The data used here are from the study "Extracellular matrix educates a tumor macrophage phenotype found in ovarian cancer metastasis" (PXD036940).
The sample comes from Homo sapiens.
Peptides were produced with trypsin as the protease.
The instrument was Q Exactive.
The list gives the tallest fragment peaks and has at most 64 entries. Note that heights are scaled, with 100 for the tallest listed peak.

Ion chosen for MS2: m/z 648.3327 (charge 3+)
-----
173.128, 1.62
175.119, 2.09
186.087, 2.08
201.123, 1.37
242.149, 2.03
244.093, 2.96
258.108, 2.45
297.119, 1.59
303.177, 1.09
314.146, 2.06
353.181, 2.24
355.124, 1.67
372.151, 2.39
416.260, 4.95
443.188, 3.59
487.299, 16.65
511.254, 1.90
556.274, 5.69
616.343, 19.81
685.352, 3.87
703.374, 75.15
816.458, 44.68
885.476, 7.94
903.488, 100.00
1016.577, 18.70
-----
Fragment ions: y1 at 175.119, y2 at 303.177, y3 at 416.260, y4 at 487.299, y5 at 616.343, y6 at 703.374, y7 at 816.458, y8 at 903.488, y9 at 1016.577, b2 at 186.087, b3 at 314.146, b4 at 443.188, b5 at 556.274, y8-H2O at 885.476, b3-NH3 at 297.119, int(LS-CO) at 173.128, int(LS) at 201.123, int(IQ) at 242.149, int(QD) at 244.093, int(QE) at 258.108, int(QDQ) at 372.151
Best hit: GQQEIQDQLSLSEALQR
Estimated probability: 99%
Calculated monoisotopic mass: 1941.9756 Da
Mass error: +0.4 ppm
Intensity explained: 97%
Bonds covered: 13 of 16
Protein match: Interferon-induced GTP-binding protein Mx1 (MX1, P20591)
Protein positions: 282-298
Protein's organism: Homo sapiens
Neutral mass: 1941.976 Da
Residues the ladder does not order: G1-Q2, Q6-Q8